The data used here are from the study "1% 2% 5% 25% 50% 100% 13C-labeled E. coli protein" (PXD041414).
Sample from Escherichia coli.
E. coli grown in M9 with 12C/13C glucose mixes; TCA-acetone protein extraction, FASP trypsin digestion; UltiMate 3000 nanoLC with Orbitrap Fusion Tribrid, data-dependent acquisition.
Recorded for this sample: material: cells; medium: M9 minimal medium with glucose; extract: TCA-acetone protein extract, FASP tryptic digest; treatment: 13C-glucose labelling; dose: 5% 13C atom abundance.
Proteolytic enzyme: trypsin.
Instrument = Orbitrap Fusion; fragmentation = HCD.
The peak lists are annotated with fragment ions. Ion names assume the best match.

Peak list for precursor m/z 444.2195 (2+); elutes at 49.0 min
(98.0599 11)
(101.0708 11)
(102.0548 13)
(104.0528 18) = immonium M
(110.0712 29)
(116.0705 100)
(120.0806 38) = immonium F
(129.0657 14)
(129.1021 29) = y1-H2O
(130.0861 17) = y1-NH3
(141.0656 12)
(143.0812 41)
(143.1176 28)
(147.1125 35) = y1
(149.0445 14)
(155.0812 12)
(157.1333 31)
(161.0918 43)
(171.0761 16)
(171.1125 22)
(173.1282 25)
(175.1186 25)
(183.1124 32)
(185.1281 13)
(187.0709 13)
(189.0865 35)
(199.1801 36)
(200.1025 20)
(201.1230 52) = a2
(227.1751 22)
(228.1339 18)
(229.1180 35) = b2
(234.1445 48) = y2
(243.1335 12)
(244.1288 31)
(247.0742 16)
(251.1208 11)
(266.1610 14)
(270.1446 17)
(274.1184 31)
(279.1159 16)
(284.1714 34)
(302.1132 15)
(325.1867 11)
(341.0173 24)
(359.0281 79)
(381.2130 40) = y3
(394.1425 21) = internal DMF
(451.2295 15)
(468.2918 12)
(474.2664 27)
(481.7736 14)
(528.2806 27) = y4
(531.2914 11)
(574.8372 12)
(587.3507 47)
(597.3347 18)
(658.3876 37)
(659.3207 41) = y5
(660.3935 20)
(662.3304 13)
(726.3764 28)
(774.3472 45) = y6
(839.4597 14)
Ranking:
1. LDMFFSK (prob. 0.99)
Modifications: none | Theoretical neutral mass: 886.4259 Da | Error: -1.6 ppm | Matched intensity: 27% | Bonds covered: 6 of 6 | Protein: Cyclopropane-fatty-acyl-phospholipid synthase (cfa, P0A9H7) | Protein positions: 72-78 | Taxon: Escherichia coli